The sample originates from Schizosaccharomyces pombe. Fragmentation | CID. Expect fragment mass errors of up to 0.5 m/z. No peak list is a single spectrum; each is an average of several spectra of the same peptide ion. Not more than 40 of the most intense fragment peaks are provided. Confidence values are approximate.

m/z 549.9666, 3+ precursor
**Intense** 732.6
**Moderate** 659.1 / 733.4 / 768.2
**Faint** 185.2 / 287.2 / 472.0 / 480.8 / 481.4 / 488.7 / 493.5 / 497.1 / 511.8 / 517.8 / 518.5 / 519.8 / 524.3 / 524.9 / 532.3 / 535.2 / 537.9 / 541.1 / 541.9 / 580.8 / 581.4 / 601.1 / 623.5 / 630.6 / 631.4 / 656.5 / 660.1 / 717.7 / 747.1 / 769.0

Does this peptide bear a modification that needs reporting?
No reportable modification.

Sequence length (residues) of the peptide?
It contains 15 residues.

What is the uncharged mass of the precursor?
The expression (m/z − 1.00728) × 3 evaluates to 1646.878 Da.

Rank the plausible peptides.
IAFGVLSGLSYLHDR, 99%

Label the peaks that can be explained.
b2 at 185.2 | y8-H2O++ at 472.0 | y8++ at 480.8 | y13+++ at 488.7 | y9++ at 524.3 | y10++ at 580.8 | y11++ at 630.6 | y12++ at 659.1 | y13++ at 732.6 | y14++ at 768.2